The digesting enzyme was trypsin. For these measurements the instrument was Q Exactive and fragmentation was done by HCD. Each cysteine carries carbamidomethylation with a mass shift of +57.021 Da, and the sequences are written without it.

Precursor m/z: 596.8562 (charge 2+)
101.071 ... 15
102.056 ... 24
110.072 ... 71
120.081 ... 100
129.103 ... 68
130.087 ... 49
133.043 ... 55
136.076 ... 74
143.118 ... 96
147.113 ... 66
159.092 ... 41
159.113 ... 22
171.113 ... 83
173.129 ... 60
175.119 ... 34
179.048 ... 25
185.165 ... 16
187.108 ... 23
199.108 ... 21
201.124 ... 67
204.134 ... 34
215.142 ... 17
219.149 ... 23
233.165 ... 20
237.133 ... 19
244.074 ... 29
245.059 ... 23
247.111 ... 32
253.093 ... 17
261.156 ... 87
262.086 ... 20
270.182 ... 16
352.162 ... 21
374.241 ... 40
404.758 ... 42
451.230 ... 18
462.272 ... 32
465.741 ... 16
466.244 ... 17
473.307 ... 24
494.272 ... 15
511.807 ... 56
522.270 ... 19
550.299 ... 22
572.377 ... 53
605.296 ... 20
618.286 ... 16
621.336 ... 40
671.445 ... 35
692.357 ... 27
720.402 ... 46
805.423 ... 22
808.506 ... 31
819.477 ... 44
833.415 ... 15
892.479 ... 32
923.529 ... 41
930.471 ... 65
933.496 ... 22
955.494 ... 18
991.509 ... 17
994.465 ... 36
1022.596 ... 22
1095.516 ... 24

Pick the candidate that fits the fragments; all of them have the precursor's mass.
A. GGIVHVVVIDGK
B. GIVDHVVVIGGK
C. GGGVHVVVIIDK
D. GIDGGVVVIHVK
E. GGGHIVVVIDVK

Select B (GIVDHVVVIGGK). How many b and y ions does each candidate match? 2 for A, 19 for B, 1 for C, 4 for D and 1 for E.

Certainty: firm, 99%
Fragment matches: 110.072 -> imm. H, 129.103 -> y1-H2O, 130.087 -> y1-NH3, 143.118 -> a2, 147.113 -> y1, 171.113 -> b2, 187.108 -> y2-NH3, 204.134 -> y2, 237.133 -> int HV, 253.093 -> int DH, 261.156 -> y3, 270.182 -> b3, 352.162 -> int VDH, 374.241 -> y4, 404.758 -> y8²⁺, 451.230 -> int VDHV, 462.272 -> y9²⁺, 473.307 -> y5, 494.272 -> a5, 511.807 -> y10²⁺, 522.270 -> b5, 572.377 -> y6, 621.336 -> b6, 671.445 -> y7, 720.402 -> b7, 808.506 -> y8, 819.477 -> b8, 923.529 -> y9, 1022.596 -> y10